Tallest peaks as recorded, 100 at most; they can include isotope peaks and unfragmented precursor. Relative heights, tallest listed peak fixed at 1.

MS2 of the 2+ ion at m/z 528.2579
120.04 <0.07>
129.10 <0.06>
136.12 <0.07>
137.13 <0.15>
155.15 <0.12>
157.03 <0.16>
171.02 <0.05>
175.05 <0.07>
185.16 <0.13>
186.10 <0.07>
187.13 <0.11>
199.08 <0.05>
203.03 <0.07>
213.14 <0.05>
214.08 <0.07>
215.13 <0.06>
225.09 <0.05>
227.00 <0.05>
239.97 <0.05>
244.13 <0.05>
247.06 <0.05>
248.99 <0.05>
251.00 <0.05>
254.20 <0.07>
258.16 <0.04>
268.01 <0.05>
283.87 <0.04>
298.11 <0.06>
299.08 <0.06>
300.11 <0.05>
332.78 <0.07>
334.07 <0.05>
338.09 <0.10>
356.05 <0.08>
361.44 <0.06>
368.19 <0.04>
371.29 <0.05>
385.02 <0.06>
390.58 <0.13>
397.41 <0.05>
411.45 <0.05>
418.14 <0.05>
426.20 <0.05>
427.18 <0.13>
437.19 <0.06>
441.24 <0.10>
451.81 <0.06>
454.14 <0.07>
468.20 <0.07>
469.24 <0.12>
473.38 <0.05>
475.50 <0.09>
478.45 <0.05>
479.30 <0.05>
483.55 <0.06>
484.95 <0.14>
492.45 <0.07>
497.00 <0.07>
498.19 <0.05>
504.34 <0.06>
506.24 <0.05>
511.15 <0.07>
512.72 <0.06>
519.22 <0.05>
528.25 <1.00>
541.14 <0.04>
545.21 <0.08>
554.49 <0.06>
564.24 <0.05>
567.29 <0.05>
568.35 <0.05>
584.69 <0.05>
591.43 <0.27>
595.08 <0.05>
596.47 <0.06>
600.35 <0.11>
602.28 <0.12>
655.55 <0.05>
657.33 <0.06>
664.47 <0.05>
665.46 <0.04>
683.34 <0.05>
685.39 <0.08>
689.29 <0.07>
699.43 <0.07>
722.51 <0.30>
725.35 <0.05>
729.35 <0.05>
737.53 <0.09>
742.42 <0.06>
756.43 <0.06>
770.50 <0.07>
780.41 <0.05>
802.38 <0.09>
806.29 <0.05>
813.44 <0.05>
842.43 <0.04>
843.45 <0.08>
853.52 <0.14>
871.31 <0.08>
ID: SDMMSHLVK[+8.0142]
Reliability: secure, 99%
Elemental formula: C37[13C]6H74N10[15N]2O14S2 | Calculated monoisotopic mass: 1054.5031 Da | Matched intensity: 24% | Backbone bonds with an ion: 8 of 8 | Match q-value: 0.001 | Source protein: DNA replication licensing factor MCM5 (MCM5, P33992) | Taxon: Homo sapiens | Observed mass: 1054.501 Da | Order not fixed by the main ion series: none
Peak labels:
* 155.15 = y1
* 254.20 = y2
* 504.34 = y4
* 591.43 = y5
* 722.51 = y6
* 853.52 = y7
* 427.18 = y7^2
* 484.95 = y8^2
* 203.03 = b2
* 334.07 = b3
* 689.29 = b6
* 802.38 = b7
* 137.13 = y1-18
* 185.16 = b2-18
* 175.05 = a2
* 519.22 = precursor-18^2

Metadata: This sample is of Homo sapiens origin. Sample conditions: strain: HEK293 Flp-In T-REx; material: whole cell lysate; medium: SILAC DMEM high glucose with 10% dialyzed FBS; time: 72 h after siRNA transfection; silac mix: TRABD siRNA versus non-targeting siRNA. Peptides were generated by digestion with trypsin. Instrument: Orbitrap Ascend (fragmentation by HCD). Low-resolution MS/MS; allow 0.5 m/z on fragment masses.